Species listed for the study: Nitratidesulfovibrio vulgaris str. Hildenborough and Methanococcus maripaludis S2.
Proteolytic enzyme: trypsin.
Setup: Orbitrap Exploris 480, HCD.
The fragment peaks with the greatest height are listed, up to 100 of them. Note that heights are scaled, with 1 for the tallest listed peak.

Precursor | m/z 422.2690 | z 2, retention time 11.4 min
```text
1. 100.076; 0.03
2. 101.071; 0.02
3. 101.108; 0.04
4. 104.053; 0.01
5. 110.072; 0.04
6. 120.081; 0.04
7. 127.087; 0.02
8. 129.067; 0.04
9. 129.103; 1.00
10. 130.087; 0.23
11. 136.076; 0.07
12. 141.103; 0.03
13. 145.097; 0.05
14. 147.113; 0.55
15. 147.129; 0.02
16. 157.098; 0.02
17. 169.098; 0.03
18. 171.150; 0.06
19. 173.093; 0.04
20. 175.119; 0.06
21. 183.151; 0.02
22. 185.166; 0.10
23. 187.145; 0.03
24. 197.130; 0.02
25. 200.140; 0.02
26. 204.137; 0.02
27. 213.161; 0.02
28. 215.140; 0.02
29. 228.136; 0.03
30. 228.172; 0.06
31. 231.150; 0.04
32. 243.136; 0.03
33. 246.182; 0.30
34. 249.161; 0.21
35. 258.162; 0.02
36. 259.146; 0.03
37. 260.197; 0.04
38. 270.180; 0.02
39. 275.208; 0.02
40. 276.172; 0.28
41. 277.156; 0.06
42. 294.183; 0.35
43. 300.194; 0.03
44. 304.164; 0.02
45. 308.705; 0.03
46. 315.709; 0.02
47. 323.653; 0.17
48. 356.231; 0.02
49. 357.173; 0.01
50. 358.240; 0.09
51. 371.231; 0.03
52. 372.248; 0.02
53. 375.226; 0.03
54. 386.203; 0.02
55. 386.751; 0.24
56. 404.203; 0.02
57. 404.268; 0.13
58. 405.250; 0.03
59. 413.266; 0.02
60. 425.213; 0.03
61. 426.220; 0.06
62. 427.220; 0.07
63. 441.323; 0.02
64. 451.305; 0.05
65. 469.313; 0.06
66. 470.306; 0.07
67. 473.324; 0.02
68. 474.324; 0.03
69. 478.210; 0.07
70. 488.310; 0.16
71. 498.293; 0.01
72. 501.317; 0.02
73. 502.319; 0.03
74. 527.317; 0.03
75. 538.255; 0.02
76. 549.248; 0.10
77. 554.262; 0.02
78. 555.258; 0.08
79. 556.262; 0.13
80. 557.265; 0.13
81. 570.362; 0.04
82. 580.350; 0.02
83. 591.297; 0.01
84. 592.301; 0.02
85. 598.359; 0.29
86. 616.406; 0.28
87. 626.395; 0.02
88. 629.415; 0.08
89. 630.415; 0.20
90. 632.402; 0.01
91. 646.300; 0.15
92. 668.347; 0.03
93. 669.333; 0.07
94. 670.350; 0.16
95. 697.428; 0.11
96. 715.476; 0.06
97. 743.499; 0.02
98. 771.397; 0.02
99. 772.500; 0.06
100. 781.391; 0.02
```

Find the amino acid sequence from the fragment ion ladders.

The precursor sits at m/z 422.2690 with charge 2+, so the neutral mass is 842.523 Da.

y ions, from the C-terminus, starting at water plus a proton (19.018):
y1 147.113: +128.095 = K
y2 246.182: +99.069 = V
y3 375.226: +129.044 = E
y4 488.310: +113.084 = L/I
y5 616.406: +128.096 = K
y6 715.476: +99.070 = V
y7 772.500: +57.024 = G
Between the last y ion and the whole peptide (MH+): 71.03 = A

b series, read from the N-terminus, starting from a proton (1.007):
b ion 129.067: +128.060 = a gap that could be Q, or A + G
b ion 228.136: +99.069 = V
b ion 356.231: +128.095 = K
b ion 469.313: +113.082 = L/I
b ion 598.359: +129.046 = E
b ion 697.428: +99.069 = V
Delta (MH+ - H2O - last b): 128.09 = K

The match is the peptide AGVKLEVK. Its calculated mass is 842.523 Da. The masses do not tell L from I, so that choice is not read from the ladders.

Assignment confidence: high, 99%
Peaks accounted for: 129.103 y1-H2O; 147.113 y1; 246.182 y2; 598.359 b6; 616.406 y5; 386.751 y7++; 130.087 y1-NH3; 488.310 y4; 697.428 b7; 358.240 y6++; 772.500 y7; 715.476 y6; 469.313 b5; 228.172 y2-H2O; 451.305 b5-H2O; 129.067 b2; 570.362 a6; 101.108 immonium K; 375.226 y3; 371.231 KLE internal; 308.705 y5++; 228.136 b3; 300.194 y5-NH3++; 356.231 b4; 101.071 a2; 580.350 b6-H2O; 413.266 precursor-H2O++; 200.140 a3; 441.323 a5